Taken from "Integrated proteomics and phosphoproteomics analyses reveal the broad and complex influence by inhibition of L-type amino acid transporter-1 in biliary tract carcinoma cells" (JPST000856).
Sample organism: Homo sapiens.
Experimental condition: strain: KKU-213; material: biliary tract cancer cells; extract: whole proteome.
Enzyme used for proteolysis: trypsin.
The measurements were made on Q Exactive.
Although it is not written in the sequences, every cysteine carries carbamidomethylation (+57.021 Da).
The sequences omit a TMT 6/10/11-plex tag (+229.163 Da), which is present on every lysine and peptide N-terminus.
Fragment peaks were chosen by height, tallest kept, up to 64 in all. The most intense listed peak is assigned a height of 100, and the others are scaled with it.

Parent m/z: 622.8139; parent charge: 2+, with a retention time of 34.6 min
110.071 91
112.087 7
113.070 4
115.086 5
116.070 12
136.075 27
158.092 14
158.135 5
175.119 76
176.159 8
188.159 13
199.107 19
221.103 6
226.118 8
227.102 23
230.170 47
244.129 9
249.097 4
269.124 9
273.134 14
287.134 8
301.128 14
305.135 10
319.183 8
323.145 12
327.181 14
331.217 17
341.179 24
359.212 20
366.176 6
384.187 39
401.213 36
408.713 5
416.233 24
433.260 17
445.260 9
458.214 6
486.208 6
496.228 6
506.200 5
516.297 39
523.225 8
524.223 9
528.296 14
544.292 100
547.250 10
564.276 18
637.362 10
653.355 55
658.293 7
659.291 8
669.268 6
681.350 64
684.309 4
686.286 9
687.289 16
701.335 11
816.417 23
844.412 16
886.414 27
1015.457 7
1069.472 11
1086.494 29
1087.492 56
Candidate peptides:
1. EGQHYPER	high, 99%
Mass error: -1.3 ppm | Matched intensity: 71% | Protein match: Scaffold attachment factor B1 (SAFB, Q15424) | Position in protein: 776-783
Labelled peaks:
110.071	Imm-H
112.087	Imm-R-NH3
136.075	Imm-Y
158.092	y1-NH3
175.119	y1
199.107	internal-PE-CO
227.102	internal-PE
230.170	whole tag
273.134	internal-HY-CO
287.134	y2-NH3
301.128	internal-HY
323.145	internal-GQH
331.217	a1
341.179	b4^2
359.212	b1
384.187	y3-NH3
401.213	y3
416.233	b2
486.208	internal-GQHY
516.297	a3
544.292	b3
547.250	y4-NH3
564.276	y4
653.355	a4
681.350	b4
684.309	y5-NH3
701.335	y5
816.417	a5
844.412	b5
886.414	y7